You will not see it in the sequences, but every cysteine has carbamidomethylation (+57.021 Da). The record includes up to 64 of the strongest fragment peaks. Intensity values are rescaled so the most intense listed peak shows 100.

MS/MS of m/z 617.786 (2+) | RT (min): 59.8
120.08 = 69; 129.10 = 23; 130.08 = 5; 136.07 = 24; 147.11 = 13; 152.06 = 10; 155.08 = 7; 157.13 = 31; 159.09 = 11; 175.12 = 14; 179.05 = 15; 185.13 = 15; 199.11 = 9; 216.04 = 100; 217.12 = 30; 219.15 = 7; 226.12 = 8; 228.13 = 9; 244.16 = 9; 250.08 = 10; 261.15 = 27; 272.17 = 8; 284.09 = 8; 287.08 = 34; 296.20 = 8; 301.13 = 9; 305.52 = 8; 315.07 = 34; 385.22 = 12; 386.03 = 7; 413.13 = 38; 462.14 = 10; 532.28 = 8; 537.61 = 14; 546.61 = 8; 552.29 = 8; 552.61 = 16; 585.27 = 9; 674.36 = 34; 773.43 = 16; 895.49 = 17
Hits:
1) Y[Phospho]AFVNWINK (99%)
PTMs: phosphorylation on Y1
Molecular formula: C57H80N13O16P
Calculated monoisotopic mass: 1233.5584 Da
Share of listed intensity explained: 53%
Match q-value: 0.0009
Observed mass: 1233.557 Da
Annotated peaks: 147.11 (y1), 261.15 (y2), 674.36 (y5), 773.43 (y6), 315.07 (b2), 462.14 (b3), 129.10 (y1-H2O), 130.08 (y1-NH3), 216.04 (a1), 287.08 (a2), 228.13 (internal-IN), 301.13 (internal-NW), 120.08 (immonium F), 159.09 (immonium W)

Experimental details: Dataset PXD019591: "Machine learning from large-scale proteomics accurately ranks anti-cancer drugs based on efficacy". This one is from Homo sapiens. Sample details: material: cancer cell line. Protein cleavage by trypsin. Instrument = Q Exactive Plus.